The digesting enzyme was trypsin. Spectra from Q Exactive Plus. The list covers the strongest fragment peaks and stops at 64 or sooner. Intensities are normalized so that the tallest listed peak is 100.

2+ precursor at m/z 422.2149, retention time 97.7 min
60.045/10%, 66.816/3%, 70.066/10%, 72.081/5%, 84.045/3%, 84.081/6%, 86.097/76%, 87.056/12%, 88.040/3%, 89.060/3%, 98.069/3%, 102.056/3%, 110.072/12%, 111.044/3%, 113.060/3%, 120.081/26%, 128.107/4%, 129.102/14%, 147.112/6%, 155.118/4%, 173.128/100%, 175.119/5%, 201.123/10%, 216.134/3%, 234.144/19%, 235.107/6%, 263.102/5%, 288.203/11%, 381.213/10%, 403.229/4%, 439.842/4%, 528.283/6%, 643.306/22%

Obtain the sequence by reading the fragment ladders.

Neutral mass 842.415 Da (precursor m/z 422.2149, 2+).

y series | from C-terminus | start H2O + H+ (19.018):
y1 147.112: +128.094 = K
y2 234.144: +87.032 = S
y3 381.213: +147.069 = F
y4 528.283: +147.070 = F
y5 643.306: +115.023 = D
Beyond the last y ion, up to the whole peptide (MH+): 200.12 = possibly L/I + S, or T + V

Partial sequence: [200.12 Da]DFFSK.

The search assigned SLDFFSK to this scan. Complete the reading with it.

200.12 Da is SL, whose residues add up to 200.116.
Its calculated mass is 842.417 Da, and the precursor gives 842.415.

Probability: 99%
Labelled peaks:
60.045	a1
84.081	immonium K-NH3
86.097	immonium L/I
88.040	immonium D
120.081	immonium F
129.102	y1-H2O
147.112	y1
173.128	a2
201.123	b2
216.134	y2-H2O
234.144	y2
235.107	int FS
263.102	int DF
381.213	y3
528.283	y4
643.306	y5